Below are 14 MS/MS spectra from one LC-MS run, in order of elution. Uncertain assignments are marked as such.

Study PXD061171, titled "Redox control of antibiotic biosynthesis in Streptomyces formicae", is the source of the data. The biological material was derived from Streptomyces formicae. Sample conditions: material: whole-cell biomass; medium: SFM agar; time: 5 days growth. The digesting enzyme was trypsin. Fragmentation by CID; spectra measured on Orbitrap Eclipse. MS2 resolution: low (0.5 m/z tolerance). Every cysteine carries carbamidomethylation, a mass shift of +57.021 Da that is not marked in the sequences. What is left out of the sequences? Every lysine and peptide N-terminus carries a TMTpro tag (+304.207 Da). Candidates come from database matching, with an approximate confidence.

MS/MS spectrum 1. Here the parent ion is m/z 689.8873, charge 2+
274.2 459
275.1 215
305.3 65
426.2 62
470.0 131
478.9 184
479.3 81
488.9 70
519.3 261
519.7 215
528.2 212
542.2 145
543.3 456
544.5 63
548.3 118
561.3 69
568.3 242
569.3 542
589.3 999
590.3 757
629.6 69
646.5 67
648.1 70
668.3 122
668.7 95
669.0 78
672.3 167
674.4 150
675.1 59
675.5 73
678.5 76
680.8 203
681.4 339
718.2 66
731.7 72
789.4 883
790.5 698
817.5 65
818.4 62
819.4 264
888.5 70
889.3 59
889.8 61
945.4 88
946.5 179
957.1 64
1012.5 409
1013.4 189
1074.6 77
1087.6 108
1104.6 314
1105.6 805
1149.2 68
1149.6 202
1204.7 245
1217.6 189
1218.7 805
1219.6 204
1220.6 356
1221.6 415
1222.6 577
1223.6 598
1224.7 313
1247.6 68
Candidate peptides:
  QQIDVSEVR picked at isotope +1, probability 0.98
Intensity explained: 24%; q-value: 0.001
Fragment ions: 274.2 -> y2 | 543.3 -> b2-18 | 561.3 -> b2 | 589.3 -> y5 | 646.5 -> a3 | 674.4 -> b3 | 789.4 -> b4 | 817.5 -> y7 | 888.5 -> b5 | 945.4 -> y8 | 1087.6 -> b7-17 | 1104.6 -> b7

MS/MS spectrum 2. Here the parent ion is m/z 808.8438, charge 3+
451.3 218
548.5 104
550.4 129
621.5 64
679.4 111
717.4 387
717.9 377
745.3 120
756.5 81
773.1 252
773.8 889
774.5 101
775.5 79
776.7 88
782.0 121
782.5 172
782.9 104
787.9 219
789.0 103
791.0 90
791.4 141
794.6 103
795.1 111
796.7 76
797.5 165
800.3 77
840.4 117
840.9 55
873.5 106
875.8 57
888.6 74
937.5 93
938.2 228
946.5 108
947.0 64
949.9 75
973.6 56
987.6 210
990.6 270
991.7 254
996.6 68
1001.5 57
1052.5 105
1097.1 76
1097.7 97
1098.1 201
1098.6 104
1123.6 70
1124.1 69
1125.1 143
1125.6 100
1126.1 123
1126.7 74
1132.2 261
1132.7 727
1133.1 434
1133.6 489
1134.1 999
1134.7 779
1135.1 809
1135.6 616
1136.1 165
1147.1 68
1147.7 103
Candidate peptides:
  RALENIKPTLEVK picked at isotope +1, probability 0.85
Intensity explained: 14%; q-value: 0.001
Fragment ions: 451.3 -> y1 | 550.4 -> y2 | 679.4 -> y3 | 717.4 -> b7^2 | 756.5 -> b4-18 | 774.5 -> b4 | 873.5 -> b10^2 | 888.6 -> b5 | 946.5 -> y11^2 | 987.6 -> b12^2 | 990.6 -> y6 | 1001.5 -> b6

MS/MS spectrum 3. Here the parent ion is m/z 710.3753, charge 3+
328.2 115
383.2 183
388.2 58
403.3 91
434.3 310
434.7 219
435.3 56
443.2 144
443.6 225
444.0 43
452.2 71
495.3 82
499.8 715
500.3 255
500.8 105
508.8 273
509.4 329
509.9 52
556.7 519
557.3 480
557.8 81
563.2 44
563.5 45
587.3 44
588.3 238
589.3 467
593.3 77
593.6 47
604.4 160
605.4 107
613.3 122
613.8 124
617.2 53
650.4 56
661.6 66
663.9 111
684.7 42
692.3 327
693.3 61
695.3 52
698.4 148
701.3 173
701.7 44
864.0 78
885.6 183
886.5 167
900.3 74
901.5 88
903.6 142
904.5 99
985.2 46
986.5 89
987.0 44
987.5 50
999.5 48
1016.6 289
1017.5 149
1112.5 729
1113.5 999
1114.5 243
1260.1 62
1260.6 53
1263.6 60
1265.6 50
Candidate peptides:
  AIDPTTLPDPDEGVVER picked at isotope +1, probability 0.99
Intensity explained: 38%; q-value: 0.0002
Fragment ions: 403.3 -> y3 | 556.7 -> y10^2 | 604.4 -> b3 | 613.8 -> y11^2 | 663.9 -> y12^2 | 701.3 -> b4 | 885.6 -> b6-18 | 900.3 -> y8 | 903.6 -> b6 | 904.5 -> b6 M+1 | 1016.6 -> b7 | 1017.5 -> b7 M+1 | 1112.5 -> y10 | 1113.5 -> b8 | 1114.5 -> b8 M+1

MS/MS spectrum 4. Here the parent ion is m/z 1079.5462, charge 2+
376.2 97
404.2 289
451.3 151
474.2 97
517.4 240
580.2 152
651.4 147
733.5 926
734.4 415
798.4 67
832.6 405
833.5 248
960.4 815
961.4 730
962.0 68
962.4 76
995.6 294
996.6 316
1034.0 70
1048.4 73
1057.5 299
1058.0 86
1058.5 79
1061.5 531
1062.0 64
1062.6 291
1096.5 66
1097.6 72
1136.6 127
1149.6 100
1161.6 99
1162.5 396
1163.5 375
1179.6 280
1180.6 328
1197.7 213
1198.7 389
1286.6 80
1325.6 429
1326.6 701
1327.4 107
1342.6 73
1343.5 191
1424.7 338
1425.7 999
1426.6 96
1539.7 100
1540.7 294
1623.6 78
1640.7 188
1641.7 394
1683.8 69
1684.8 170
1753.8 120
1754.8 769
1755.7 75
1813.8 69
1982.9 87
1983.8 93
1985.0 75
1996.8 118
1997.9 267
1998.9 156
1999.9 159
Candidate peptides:
  VLTDVYTTPGGCDEAVR picked at isotope +1, probability 0.99
Intensity explained: 43%; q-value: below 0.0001
Fragment ions: 376.2 -> a1 | 404.2 -> b1 | 474.2 -> y4 | 517.4 -> b2 | 733.5 -> b4 | 734.4 -> b4 M+1 | 832.6 -> b5 | 833.5 -> b5 M+1 | 960.4 -> y9 | 995.6 -> b6 | 1061.5 -> y10 | 1096.5 -> b7 | 1162.5 -> y11 | 1179.6 -> b8-18 | 1197.7 -> b8 | 1325.6 -> y12 | 1424.7 -> y13 | 1539.7 -> y14 | 1623.6 -> y15-17 | 1640.7 -> y15 | 1683.8 -> b13 | 1753.8 -> y16 | 1982.9 -> b16 | 1983.8 -> b16 M+1

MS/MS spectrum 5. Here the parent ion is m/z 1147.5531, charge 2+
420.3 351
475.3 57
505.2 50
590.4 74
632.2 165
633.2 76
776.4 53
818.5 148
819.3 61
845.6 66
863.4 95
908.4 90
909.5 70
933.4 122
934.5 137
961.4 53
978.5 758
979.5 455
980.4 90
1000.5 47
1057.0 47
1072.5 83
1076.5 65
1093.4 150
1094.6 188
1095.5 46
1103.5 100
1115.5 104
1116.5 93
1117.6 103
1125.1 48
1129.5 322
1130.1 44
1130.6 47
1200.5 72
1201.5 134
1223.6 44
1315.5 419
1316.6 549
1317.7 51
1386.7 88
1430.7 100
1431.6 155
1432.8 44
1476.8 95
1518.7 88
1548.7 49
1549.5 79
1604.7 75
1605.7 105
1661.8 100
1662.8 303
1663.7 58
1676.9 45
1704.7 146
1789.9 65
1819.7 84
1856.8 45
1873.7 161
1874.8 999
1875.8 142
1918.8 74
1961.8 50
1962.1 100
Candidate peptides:
  DPDLYYEDGYQELVNR picked at isotope +1, probability 0.80
  DPDLYYEDGYQELVN[Deamidated]R, probability 0.05
Fragment ions, assuming the first: 420.3 -> b1 | 632.2 -> b3 | 633.2 -> b3 M+1 | 908.4 -> b5 | 961.4 -> y8-17 | 978.5 -> y8 | 979.5 -> y8 M+1 | 1076.5 -> y9-17 | 1093.4 -> y9 | 1200.5 -> b7 | 1315.5 -> b8 | 1548.7 -> y12 | 1661.8 -> y13 | 1663.7 -> b11 | 1856.8 -> y15-17 | 1873.7 -> y15

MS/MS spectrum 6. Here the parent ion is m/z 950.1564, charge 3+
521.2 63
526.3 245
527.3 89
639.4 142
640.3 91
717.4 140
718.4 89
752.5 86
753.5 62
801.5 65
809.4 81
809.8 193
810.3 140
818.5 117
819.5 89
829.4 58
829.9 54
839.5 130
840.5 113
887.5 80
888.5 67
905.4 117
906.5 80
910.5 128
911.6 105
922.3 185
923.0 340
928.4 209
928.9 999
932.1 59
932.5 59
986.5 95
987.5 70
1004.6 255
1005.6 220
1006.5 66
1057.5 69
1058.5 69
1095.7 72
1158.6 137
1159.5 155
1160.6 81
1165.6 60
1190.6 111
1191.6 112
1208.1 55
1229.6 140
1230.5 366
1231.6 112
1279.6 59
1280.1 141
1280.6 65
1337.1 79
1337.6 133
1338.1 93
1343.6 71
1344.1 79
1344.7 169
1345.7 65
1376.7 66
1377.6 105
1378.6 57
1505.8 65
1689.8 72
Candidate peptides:
  ESPVTSVGEGEQ[Deamidated]LATM[Oxidation]ASLLHVDR picked at isotope +1, probability 0.75
  ESPVTSVGEGEQLATM[Oxidation]ASLLHVDR picked at isotope +2, probability 0.15
Fragment ions, assuming the first: 521.2 -> b2 | 526.3 -> y4 | 527.3 -> y4 M+1 | 639.4 -> y5 | 717.4 -> b4 | 752.5 -> y6 | 809.8 -> b13^2 | 818.5 -> b5 | 829.4 -> y15^2 | 839.5 -> y7 | 905.4 -> b6 | 906.5 -> b6 M+1 | 910.5 -> y8 | 922.3 -> y17^2 | 986.5 -> b7-18 | 987.5 -> b7-18 M+1 | 1004.6 -> b7 | 1057.5 -> y9 | 1158.6 -> y10 | 1190.6 -> b9 | 1208.1 -> y23^2 | 1229.6 -> y11 | 1230.5 -> b21^2 | 1280.1 -> b22^2 | 1337.6 -> b23^2 | 1376.7 -> b11 | 1505.8 -> b12 | 1689.8 -> b14

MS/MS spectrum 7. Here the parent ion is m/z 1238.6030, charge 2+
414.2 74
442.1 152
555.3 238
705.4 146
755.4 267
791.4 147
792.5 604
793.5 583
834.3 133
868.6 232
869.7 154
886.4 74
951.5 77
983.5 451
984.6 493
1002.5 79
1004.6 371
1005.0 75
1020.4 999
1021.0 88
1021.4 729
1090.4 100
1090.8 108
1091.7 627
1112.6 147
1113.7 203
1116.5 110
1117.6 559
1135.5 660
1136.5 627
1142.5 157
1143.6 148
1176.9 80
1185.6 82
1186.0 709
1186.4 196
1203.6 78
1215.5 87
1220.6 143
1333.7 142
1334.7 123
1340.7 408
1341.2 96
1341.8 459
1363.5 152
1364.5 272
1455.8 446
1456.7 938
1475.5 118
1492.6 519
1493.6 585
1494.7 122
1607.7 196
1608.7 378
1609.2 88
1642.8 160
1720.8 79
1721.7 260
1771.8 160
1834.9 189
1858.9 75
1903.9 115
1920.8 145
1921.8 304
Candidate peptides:
  HLSLIDELDDGEESGEWAR picked at isotope +1, probability 0.99
Intensity explained: 37%; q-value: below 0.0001
Fragment ions: 442.1 -> b1 | 555.3 -> b2 | 705.4 -> y6 | 755.4 -> b4 | 834.3 -> y7 | 868.6 -> b5 | 869.7 -> b5 M+1 | 983.5 -> b6 | 1002.5 -> y9-18 | 1020.4 -> y9 | 1112.6 -> b7 | 1135.5 -> y10 | 1340.7 -> b9 | 1363.5 -> y12 | 1455.8 -> b10 | 1475.5 -> y13-17 | 1492.6 -> y13 | 1493.6 -> y13 M+1 | 1607.7 -> y14 | 1720.8 -> y15 | 1903.9 -> y17-17 | 1920.8 -> y17

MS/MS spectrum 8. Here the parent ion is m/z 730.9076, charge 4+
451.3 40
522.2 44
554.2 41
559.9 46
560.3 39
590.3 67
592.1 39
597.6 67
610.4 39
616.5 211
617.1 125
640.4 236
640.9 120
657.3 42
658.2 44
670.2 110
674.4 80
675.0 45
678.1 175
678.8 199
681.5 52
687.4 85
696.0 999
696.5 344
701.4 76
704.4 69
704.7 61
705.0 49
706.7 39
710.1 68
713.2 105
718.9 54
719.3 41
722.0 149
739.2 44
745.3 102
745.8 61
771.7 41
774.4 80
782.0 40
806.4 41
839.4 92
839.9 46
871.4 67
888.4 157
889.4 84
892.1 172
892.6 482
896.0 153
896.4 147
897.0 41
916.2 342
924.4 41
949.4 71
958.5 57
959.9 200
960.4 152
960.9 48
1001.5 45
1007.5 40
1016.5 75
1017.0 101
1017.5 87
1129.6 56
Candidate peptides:
  LGDPLDKNTDIGAINSAEQLAR picked at isotope +1, probability 0.99
Intensity explained: 20%; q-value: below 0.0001
Fragment ions: 590.3 -> b3 | 616.5 -> y5 | 687.4 -> y6 or b4 | 745.3 -> y18^3 | 774.4 -> y7 | 839.4 -> b10^2 | 888.4 -> y8 | 889.4 -> y8 M+1 | 896.0 -> b11^2 | 959.9 -> b13^2 | 1001.5 -> y9 | 1017.0 -> b14^2 | 1129.6 -> y11

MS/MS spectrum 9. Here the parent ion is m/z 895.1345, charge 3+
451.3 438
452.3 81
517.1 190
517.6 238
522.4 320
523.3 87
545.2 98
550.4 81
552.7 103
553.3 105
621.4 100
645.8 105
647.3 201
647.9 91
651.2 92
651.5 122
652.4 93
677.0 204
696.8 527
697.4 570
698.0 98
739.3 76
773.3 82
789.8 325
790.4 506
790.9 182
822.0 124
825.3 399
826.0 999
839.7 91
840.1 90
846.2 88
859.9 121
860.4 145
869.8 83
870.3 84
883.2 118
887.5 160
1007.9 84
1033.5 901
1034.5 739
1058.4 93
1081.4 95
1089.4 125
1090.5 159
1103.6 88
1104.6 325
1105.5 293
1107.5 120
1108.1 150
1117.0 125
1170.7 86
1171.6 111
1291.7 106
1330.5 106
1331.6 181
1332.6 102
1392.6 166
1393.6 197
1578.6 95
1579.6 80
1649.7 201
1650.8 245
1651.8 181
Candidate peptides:
  GPQDACGVFGVWAPGEEVAK picked at isotope +1, probability 0.90
Intensity explained: 48%; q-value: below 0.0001
Fragment ions: 451.3 -> y1 | 452.3 -> y1 M+1 | 522.4 -> y2 | 523.3 -> y2 M+1 | 552.7 -> y8^2 | 621.4 -> y3 | 645.8 -> y9^2 | 647.3 -> b10^2 | 696.8 -> b11^2 | 773.3 -> b5 | 790.4 -> b12^2 | 825.3 -> b13^2 | 1033.5 -> y7 | 1034.5 -> y7 M+1 | 1089.4 -> b8 | 1103.6 -> y18-18^2 | 1104.6 -> y8 | 1107.5 -> b19-18^2 | 1117.0 -> b19^2 | 1392.6 -> b11 | 1578.6 -> b12 | 1579.6 -> b12 M+1 | 1649.7 -> b13 | 1650.8 -> b13 M+1

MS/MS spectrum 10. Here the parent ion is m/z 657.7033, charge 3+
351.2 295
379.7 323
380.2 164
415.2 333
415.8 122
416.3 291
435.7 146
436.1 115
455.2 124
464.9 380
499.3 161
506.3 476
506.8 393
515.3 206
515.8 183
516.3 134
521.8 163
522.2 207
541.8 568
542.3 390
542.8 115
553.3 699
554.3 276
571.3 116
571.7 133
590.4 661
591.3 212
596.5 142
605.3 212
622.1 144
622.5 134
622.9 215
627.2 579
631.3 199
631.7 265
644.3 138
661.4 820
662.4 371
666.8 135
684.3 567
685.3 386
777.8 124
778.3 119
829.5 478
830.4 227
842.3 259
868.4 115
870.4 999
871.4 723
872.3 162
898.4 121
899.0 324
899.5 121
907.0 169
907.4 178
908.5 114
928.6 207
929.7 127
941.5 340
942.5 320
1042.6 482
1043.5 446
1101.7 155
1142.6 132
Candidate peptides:
  TLAAPAVTAWMHQLR picked at isotope +1, probability 0.99
Intensity explained: 48%; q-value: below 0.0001
Fragment ions: 416.3 -> y3 | 464.9 -> b7^2 | 506.3 -> b8-18^2 | 515.3 -> b8^2 | 521.8 -> y8^2 | 541.8 -> b9-18^2 | 553.3 -> y4 | 554.3 -> y4 M+1 | 571.3 -> y9^2 | 590.4 -> b3 | 591.3 -> b3 M+1 | 661.4 -> b4 | 662.4 -> b4 M+1 | 684.3 -> y5 | 829.5 -> b6 | 830.4 -> b6 M+1 | 870.4 -> y6 | 928.6 -> b7 | 929.7 -> b7 M+1 | 941.5 -> y7 | 1042.6 -> y8

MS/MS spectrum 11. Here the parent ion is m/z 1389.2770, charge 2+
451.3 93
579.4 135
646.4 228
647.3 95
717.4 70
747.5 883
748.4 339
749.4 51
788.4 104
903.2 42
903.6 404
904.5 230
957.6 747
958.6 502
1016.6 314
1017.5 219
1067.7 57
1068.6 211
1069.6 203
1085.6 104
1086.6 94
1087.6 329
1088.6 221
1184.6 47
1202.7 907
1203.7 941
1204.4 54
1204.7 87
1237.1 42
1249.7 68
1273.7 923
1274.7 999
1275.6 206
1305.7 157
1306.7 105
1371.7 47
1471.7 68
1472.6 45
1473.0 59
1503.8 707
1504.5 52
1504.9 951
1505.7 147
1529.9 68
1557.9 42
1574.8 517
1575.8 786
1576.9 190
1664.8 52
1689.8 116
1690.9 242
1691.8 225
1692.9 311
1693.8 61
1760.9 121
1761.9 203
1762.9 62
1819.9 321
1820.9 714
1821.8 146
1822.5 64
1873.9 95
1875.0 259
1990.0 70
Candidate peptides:
  LLDAADLADAPTGYQPLPAGAK picked at isotope +1, probability 0.98
Intensity explained: 56%; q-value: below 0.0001
Fragment ions: 451.3 -> y1 | 579.4 -> y3 | 646.4 -> b3 | 647.3 -> b3 M+1 | 717.4 -> b4 | 747.5 -> y5 | 748.4 -> y5 M+1 | 788.4 -> b5 | 903.6 -> b6 | 904.5 -> b6 M+1 | 957.6 -> y7 | 958.6 -> y7 M+1 | 1016.6 -> b7 | 1017.5 -> b7 M+1 | 1067.7 -> y8-18 | 1068.6 -> y8-17 | 1085.6 -> y8 | 1087.6 -> b8 | 1088.6 -> b8 M+1 | 1184.6 -> b9-18 | 1202.7 -> b9 | 1273.7 -> b10 | 1305.7 -> y10 | 1306.7 -> y10 M+1 | 1471.7 -> b12 | 1472.6 -> b12 M+1 | 1503.8 -> y12 | 1557.9 -> y13-17 | 1574.8 -> y13 | 1689.8 -> y14 | 1760.9 -> y15 | 1819.9 -> b15 | 1873.9 -> y16

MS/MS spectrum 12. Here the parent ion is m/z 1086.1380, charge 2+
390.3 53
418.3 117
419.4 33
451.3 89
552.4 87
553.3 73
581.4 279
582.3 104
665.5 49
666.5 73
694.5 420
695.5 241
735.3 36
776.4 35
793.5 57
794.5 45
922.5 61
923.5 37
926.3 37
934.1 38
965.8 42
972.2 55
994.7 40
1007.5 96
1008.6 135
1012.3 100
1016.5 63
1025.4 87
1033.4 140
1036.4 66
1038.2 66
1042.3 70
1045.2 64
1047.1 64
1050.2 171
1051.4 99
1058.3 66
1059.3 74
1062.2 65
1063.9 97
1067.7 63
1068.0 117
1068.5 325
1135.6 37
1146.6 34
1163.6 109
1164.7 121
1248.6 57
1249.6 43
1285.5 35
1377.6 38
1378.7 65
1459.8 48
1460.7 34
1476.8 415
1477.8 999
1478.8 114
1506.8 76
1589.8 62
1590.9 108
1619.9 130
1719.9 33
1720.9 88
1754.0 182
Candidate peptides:
  LYIPTDQLEQ[Deamidated]ITK, probability 0.85
Intensity explained: 54%
Fragment ions: 390.3 -> a1 | 418.3 -> b1 | 419.4 -> b1 M+1 | 451.3 -> y1 | 552.4 -> y2 | 581.4 -> b2 | 582.3 -> b2 M+1 | 665.5 -> y3 | 666.5 -> a3 | 694.5 -> b3 | 695.5 -> b3 M+1 | 776.4 -> y4-18 | 794.5 -> y4 | 1007.5 -> b6 | 1135.6 -> b7 | 1146.6 -> y7-18 | 1164.7 -> y7 | 1248.6 -> b8 | 1249.6 -> b8 M+1 | 1459.8 -> y10-18 | 1477.8 -> y10 | 1478.8 -> y10 M+1 | 1506.8 -> b10 | 1590.9 -> y11 | 1619.9 -> b11 | 1720.9 -> b12 | 1754.0 -> y12

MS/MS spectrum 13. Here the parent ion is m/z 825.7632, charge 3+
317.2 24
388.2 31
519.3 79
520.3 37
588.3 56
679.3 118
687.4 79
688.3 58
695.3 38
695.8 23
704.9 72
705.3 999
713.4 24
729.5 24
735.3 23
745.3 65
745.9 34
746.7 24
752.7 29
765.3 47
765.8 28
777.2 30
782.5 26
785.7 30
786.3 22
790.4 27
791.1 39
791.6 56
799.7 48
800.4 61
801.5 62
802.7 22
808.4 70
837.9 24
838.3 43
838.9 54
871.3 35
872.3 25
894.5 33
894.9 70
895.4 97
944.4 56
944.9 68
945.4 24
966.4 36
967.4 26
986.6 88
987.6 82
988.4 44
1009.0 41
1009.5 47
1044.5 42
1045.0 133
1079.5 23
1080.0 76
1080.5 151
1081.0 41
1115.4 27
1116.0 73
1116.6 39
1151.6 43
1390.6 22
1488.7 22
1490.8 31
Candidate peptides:
  TLPLGDEDEDVWIVEAAAAR picked at isotope +1, probability 0.90
Intensity explained: 16%; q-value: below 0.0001
Fragment ions: 317.2 -> y3 | 388.2 -> y4 | 519.3 -> b2 | 520.3 -> b2 M+1 | 588.3 -> y6 | 687.4 -> y7 | 695.3 -> b10^2 | 729.5 -> b4 | 782.5 -> y8-18 | 800.4 -> y8 | 837.9 -> b12^2 | 894.5 -> b13^2 | 986.6 -> y9 | 1079.5 -> b17^2 | 1488.7 -> b11

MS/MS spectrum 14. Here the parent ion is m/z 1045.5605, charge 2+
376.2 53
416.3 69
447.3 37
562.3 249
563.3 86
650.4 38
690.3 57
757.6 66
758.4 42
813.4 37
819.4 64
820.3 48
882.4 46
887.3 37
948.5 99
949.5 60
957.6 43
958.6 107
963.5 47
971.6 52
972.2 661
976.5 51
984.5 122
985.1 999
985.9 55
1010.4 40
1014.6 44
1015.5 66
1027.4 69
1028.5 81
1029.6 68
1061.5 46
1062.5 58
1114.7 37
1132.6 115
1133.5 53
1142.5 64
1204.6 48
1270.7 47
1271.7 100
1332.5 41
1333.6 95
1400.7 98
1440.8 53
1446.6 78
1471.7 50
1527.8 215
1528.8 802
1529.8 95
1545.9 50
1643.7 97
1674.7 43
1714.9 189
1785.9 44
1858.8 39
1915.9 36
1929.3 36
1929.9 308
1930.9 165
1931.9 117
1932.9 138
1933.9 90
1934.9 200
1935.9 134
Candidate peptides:
  AADGAEELAAELVELGAR picked at isotope +1, probability 0.99
Intensity explained: 20%; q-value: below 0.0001
Fragment ions: 376.2 -> b1 | 416.3 -> y4 | 447.3 -> b2 | 562.3 -> b3 | 563.3 -> b3 M+1 | 690.3 -> b5 | 757.6 -> y7 | 819.4 -> b6 | 948.5 -> b7 | 949.5 -> b7 M+1 | 957.6 -> y9 | 1028.5 -> y10 | 1029.6 -> y10 M+1 | 1061.5 -> b8 | 1132.6 -> b9 | 1133.5 -> b9 M+1 | 1270.7 -> y12 | 1527.8 -> y15